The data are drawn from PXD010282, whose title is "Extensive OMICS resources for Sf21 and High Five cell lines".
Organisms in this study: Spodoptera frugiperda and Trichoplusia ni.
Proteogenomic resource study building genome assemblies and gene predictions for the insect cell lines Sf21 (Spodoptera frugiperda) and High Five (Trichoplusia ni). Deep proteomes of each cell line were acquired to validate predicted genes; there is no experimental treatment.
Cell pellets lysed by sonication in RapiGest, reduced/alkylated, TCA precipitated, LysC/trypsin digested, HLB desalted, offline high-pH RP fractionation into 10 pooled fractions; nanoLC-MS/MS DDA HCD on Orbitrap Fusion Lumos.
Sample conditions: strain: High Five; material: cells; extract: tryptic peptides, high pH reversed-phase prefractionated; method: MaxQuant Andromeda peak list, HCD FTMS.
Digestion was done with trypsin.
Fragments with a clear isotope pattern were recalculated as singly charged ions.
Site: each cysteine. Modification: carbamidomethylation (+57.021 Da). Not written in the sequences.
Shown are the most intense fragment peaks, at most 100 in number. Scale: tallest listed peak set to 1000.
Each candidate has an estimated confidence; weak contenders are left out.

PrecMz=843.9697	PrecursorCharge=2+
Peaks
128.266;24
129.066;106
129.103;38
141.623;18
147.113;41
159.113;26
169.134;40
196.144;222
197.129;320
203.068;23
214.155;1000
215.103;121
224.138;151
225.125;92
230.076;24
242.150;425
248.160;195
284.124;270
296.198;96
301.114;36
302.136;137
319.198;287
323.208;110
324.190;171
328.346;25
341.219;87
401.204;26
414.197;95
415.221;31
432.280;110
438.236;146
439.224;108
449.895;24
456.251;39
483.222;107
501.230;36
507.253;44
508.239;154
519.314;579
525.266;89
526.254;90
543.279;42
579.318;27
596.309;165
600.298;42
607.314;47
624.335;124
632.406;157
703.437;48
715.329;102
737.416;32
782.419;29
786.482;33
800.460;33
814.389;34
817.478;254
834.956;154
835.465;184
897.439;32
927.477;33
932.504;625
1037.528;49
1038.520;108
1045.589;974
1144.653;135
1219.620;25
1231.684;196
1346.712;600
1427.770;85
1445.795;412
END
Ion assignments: y(1) (147.11); y(2) (248.16); y(3) (319.20); y(4) (432.28); y(5) (519.31); y(6) (632.41); y(7) (703.44); y(8) (817.48); y(9) (932.50); y(10) (1045.59); y(11) (1144.65); y(12) (1231.68); y(13) (1346.71); y(14) (1445.80); b(2) (242.15); b(3) (341.22); b(4) (456.25); b(5) (543.28); y(1)-H2O (129.10); y(8)-NH3 (800.46); y(14)-H2O (1427.77); b(2)-H2O (224.14); b(2)-NH3 (225.13); b(3)-H2O (323.21); b(3)-NH3 (324.19); b(4)-H2O (438.24); b(4)-NH3 (439.22); b(5)-H2O (525.27); b(5)-NH3 (526.25); b(6)-H2O (624.34); b(7)-H2O (737.42); b(10)-H2O (1037.53); b(10)-NH3 (1038.52); a(2) (214.16); prec-H2O++ (834.96); prec-NH3++ (835.47); int. DS (203.07); int. VD (215.10); int. DN (230.08); int. VDS-H2O (284.12); int. DNA (301.11); int. VDS (302.14); int. VDSV (401.20); int. IDNA (414.20); int. IVDS (415.22)
Peptide matches:
  QIVDSVIDNAISIATK, high
Modified residues: none
Chemical formula: C73H127N19O26
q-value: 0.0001
Order not fixed by the main ion series: Q1-I2